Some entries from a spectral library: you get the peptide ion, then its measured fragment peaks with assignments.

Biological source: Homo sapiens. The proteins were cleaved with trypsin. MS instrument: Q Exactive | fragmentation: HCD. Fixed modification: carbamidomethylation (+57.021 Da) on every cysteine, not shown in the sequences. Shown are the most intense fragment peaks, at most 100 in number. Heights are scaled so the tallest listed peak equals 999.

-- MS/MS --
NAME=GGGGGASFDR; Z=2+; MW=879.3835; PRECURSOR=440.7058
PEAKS
61.669, 35 / 63.137, 38 / 70.066, 466 /
72.082, 218 / 74.061, 45 / 75.056, 65 /
84.045, 114 / 84.082, 148 / 86.097, 255 /
87.056, 349 a2 / 88.040, 54 imm. D / 101.072, 111 int GA-CO /
102.056, 55 / 110.073, 163 / 112.089, 42 imm. R-NH3 /
115.052, 622 b2 / 120.083, 65 imm. F / 127.052, 233 /
129.068, 87 int GA / 129.104, 186 / 136.078, 42 /
141.068, 63 / 147.115, 90 / 154.061, 37 b3-H2O /
158.094, 42 y1-NH3 / 163.388, 36 / 166.062, 35 /
172.074, 412 b3 / 175.122, 400 y1 / 184.074, 158 /
186.090, 60 int GGA / 198.091, 63 / 201.101, 158 a4 /
213.093, 42 / 215.116, 109 / 229.096, 172 b4 /
241.096, 98 / 243.112, 47 int GGGA / 255.114, 90 /
258.122, 52 a5 / 262.636, 45 / 272.141, 39 y2-H2O /
273.123, 47 y2-NH3 / 286.119, 136 b5 / 289.142, 52 y5-H2O²⁺ /
290.149, 104 y2 / 298.151, 50 y5²⁺ / 300.947, 71 /
312.136, 51 / 317.657, 158 y6-H2O²⁺ / 329.163, 69 /
339.146, 86 b6-H2O / 346.164, 59 y7-H2O²⁺ / 374.675, 82 y8-H2O²⁺ /
403.193, 58 y9-H2O²⁺ / 431.700, 89 parent-H2O²⁺ / 437.217, 294 y3 /
438.233, 47 / 524.252, 999 y4 / 525.247, 184 /
595.289, 341 y5 / 652.316, 400 y6 / 709.333, 256 y7 /
766.358, 195 y8 / 767.331, 45
Chance of being right: 99%

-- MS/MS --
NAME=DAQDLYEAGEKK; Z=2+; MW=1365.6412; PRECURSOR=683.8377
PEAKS
101.072, 589 imm. Q / 102.056, 225 imm. E / 104.054, 102 /
110.073, 964 / 120.083, 151 / 129.067, 165 /
129.104, 999 y1-H2O / 130.088, 276 y1-NH3 / 133.045, 157 /
136.077, 419 imm. Y / 147.080, 93 / 147.115, 554 y1 /
159.078, 464 a2 / 169.136, 129 / 171.115, 86 /
175.121, 386 / 187.074, 339 b2 / 197.131, 92 /
201.127, 145 / 204.099, 154 / 209.102, 96 /
212.231, 112 / 217.090, 80 / 218.155, 135 /
225.046, 79 / 235.111, 234 / 239.103, 111 /
244.097, 191 / 263.106, 91 / 275.212, 193 y2 /
304.165, 254 / 315.141, 196 / 355.069, 221 /
359.033, 377 / 377.149, 89 / 380.196, 79 /
429.089, 329 / 430.162, 348 b4 / 461.280, 135 y4 /
477.238, 80 int LYEA / 488.245, 143 / 515.260, 91 /
528.265, 87 / 528.791, 239 / 529.280, 116 /
532.320, 268 y5 / 543.252, 147 b5 / 557.293, 78 /
569.314, 131 / 578.266, 86 / 581.802, 196 y10-H2O²⁺ /
582.291, 331 y10-NH3²⁺ / 590.795, 99 y10²⁺ / 592.286, 79 /
602.773, 316 / 603.627, 100 / 607.289, 107 /
619.275, 87 / 620.343, 86 / 626.329, 115 y11²⁺ /
631.297, 109 / 649.810, 87 / 650.305, 90 /
651.324, 151 / 661.354, 387 y6 / 665.325, 129 /
665.817, 131 / 666.320, 152 / 674.337, 233 /
674.787, 369 / 675.311, 332 parent-NH3²⁺ / 678.330, 183 /
678.636, 83 / 717.352, 127 / 718.375, 85 /
727.379, 79 / 739.839, 85 / 754.361, 157 /
755.375, 88 / 757.371, 105 / 767.359, 90 /
777.382, 81 / 788.388, 90 / 790.397, 106 /
800.381, 218 / 824.422, 633 y7 / 826.416, 91 /
835.902, 212 / 889.430, 117 / 890.441, 178 /
891.424, 133 / 904.438, 156 / 907.426, 90 /
937.506, 342 y8 / 957.456, 108 / 1000.374, 123 /
1052.539, 582 y9 / 1107.489, 173 / 1169.621, 100 /
1180.624, 98
Chance of being right: 99%